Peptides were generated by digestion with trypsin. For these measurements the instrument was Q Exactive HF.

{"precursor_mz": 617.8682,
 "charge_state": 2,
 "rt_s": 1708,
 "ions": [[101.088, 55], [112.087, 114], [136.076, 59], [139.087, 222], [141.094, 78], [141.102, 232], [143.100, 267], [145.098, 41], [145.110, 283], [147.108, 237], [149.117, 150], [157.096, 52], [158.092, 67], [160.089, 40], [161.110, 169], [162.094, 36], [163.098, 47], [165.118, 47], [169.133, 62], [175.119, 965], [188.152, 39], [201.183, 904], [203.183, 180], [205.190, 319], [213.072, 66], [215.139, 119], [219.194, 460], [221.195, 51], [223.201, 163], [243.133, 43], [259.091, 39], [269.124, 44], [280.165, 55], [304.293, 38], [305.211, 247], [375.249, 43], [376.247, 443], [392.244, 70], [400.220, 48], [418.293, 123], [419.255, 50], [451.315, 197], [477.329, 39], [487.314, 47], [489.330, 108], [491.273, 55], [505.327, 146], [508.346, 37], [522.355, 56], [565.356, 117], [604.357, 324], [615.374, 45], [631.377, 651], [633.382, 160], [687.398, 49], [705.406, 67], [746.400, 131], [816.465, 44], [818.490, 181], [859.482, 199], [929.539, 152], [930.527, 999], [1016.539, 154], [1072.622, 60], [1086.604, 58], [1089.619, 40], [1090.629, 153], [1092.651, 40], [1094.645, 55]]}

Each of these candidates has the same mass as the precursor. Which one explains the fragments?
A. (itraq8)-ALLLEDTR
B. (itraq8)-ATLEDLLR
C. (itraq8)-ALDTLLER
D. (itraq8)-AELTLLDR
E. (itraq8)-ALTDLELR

Answer: C, (itraq8)-ALDTLLER. Per candidate, the matched b and y ions number 5 for A, 3 for B, 9 for C, 3 for D and 7 for E.

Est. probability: 99%
Assigned peaks: immonium R-NH3 = 112.087, y1-NH3 = 158.092, y1 = 175.119, tag ion = 305.211, b1 = 376.247, y3-NH3 = 400.220, b2 = 489.330, b3 = 604.357, y5 = 631.377, b4-H2O = 687.398, b4 = 705.406, y6 = 746.400, b5 = 818.490, y7 = 859.482